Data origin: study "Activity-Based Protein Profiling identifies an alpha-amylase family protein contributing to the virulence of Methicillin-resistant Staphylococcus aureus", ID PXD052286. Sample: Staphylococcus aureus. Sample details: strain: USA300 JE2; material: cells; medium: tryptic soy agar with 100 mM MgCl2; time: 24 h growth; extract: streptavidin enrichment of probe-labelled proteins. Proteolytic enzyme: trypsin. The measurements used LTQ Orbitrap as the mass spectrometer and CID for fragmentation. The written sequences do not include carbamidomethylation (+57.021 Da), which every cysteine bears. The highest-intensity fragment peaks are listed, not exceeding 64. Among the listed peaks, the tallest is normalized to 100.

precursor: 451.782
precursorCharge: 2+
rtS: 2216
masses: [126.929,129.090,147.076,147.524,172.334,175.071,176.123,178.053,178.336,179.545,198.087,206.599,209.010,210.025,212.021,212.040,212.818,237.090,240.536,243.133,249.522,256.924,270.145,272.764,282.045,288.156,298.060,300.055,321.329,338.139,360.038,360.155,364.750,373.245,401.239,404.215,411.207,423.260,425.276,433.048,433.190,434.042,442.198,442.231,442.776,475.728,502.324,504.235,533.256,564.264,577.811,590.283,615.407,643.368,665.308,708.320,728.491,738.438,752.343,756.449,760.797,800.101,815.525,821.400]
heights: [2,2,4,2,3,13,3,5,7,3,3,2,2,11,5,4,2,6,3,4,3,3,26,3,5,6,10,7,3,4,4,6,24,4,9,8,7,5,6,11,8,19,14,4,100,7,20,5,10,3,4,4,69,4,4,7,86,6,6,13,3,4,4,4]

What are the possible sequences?
SSILELIK [0.99]

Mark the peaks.
m/z 147.08: a2
m/z 175.07: b2
m/z 243.13: internal LE
m/z 270.15: b3-H2O
m/z 288.16: b3
m/z 364.75: y6^2
m/z 373.25: a4
m/z 401.24: b4
m/z 442.78: precursor-H2O^2
m/z 502.32: y4
m/z 615.41: y5
m/z 643.37: b6
m/z 728.49: y6
m/z 738.44: b7-H2O
m/z 756.45: b7
m/z 815.53: y7

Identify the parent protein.
Glucokinase (GO941_07510, A0A6B0CAW9), residues 210 to 217 (shared; other genes: 4).

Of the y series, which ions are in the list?
y4, y5, y6 and y7.